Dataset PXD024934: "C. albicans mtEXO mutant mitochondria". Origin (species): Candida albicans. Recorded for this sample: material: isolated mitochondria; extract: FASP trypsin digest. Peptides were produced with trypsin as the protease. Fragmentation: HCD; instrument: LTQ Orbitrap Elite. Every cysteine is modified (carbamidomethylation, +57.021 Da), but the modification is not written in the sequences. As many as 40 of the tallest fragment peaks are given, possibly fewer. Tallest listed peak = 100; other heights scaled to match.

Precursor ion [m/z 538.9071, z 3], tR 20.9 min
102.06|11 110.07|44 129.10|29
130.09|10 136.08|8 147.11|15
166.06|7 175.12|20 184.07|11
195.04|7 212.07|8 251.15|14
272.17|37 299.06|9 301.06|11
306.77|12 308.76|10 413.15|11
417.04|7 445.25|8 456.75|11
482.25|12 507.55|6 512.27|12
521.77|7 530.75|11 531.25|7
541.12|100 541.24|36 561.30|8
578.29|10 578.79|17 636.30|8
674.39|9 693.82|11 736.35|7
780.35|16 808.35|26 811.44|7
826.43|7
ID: NNDDDETHIREEK
Estimated confidence: secure, 99%
Modified residues: none | Formula: C63H99N21O29 | Backbone bonds with an ion: 8 of 12 | Observed mass: 1613.699 Da
Fragment ions: Imm-E (102.06); Imm-H (110.07); y1-H2O+ (129.10); y1-NH3+ (130.09); y1+ (147.11); b2-NH3+ (212.07); y7++ (456.75); y8-H2O++ (512.27); y4+ (561.30); y9++ (578.79); y10++ (636.30); y5+ (674.39); y11++ (693.82); y6+ (811.44)